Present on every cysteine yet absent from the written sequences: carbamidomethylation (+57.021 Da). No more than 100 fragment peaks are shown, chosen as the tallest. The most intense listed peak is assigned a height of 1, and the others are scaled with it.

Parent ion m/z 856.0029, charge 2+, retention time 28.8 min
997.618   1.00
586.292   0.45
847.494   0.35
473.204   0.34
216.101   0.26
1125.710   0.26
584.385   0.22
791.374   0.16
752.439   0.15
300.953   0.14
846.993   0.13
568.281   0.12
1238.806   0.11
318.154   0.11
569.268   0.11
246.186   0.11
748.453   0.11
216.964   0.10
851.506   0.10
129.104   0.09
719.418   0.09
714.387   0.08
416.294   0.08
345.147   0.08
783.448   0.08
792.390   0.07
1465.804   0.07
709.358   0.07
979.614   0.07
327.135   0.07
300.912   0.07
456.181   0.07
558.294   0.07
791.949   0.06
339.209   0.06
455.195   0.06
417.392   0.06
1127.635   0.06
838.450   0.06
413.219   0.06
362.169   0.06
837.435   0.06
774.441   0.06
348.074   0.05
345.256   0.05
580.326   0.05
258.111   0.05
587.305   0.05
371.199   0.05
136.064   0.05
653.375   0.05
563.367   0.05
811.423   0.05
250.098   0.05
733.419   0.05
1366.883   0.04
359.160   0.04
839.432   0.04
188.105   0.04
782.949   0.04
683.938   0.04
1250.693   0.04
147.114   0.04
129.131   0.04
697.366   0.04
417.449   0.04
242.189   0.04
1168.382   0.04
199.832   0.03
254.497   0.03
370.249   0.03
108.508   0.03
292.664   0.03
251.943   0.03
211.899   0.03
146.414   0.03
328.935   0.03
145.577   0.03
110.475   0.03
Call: NTEQLKPSTKPAAVVK
P(correct): 99%
Calculated mass: 1709.9676 Da | Intensity explained: 70% | Cleavages seen: 11 of 15 | Precursor neutral mass: 1709.991 Da
Matched peaks: 147.11 y1+, 246.19 y2+, 345.26 y3+, 416.29 y4+, 584.39 y6+, 997.62 y10+, 1125.71 y11+, 563.37 y11++, 1238.81 y12+, 1366.88 y13+, 683.94 y13++, 748.45 y14++, 216.10 b2+, 345.15 b3+, 473.20 b4+, 586.29 b5+, 714.39 b6+, 811.42 b7+, 1127.64 b10+, 1465.80 b14+, 733.42 b14++, 782.95 b15++, 129.10 y1-H2O+, 979.61 y10-H2O+, 327.14 b3-H2O+, 455.20 b4-H2O+, 456.18 b4-NH3+, 568.28 b5-H2O+, 569.27 b5-NH3+, 697.37 b6-NH3+, 774.44 b15-NH3++, 188.11 a2+, 558.29 a5+, 783.45 a7+, 846.99 precursor-H2O++, 847.49 precursor-NH3++, 242.19 int LK, 258.11 int EQ, 339.21 int PAAV, 359.16 int TEQ, 370.25 int QLK, 371.20 int EQL

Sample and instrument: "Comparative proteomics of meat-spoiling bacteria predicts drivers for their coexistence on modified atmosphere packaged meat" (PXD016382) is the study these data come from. The sample: material: bacterial cells; medium: meat simulation medium; time: exponential growth phase. The digest was prepared with trypsin. Run on Q Exactive HF-X, fragmented with HCD.